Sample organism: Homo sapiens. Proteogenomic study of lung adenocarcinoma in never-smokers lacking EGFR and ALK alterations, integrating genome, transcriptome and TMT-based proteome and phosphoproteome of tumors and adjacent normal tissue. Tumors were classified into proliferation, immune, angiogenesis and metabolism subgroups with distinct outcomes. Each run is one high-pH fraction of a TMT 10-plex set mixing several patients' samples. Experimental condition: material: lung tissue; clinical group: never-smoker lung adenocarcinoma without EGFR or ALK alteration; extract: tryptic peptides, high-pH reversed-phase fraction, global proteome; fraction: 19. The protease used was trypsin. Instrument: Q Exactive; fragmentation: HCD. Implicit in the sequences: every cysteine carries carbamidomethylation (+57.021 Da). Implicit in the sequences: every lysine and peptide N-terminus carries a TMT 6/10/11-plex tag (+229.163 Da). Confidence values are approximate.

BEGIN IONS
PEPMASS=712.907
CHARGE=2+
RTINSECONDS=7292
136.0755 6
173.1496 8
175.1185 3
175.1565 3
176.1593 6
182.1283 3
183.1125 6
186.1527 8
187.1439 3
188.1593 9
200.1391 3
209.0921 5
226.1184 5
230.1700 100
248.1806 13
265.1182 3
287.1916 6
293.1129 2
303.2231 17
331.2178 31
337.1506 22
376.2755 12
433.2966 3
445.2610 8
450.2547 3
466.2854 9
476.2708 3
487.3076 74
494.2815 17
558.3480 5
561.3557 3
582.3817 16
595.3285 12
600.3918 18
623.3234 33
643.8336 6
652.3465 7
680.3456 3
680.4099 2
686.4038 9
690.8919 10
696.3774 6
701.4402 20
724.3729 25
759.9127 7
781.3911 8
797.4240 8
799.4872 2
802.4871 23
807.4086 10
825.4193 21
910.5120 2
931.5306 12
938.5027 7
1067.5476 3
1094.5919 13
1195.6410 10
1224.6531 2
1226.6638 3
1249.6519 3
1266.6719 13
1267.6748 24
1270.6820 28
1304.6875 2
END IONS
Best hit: TYETTLE(-h2o)K (0.90)
Elemental formula: C59[13C]8H107N11[15N]2O20
Calculated monoisotopic mass: 1423.7964 Da
Bonds covered: 7 of 7
Protein match: Albumin (ALB, P02768)
Residues: 376-383
Order taken from the database: none
What each peak is:
376.2755  y_1 +K
487.3076  y_2 +E(-h2o)
600.3918  y_3 +L
701.4402  y_4 +T
802.4871  y_5 +T
931.5306  y_6 +E
1094.5919  y_7 +Y
331.2178  b_1 +T
494.2815  b_2 +Y
623.3234  b_3 +E
724.3729  b_4 +T
825.4193  b_5 +T
938.5027  b_6 +L
582.3817  y_3-18
476.2708  b_2-18
807.4086  b_5-18
303.2231  a_1
466.2854  a_2
595.3285  a_3
696.3774  a_4
797.4240  a_5
910.5120  a_6
265.1182  YE-28 internal
293.1129  YE internal
136.0755  Imm-Y
230.1700  whole tag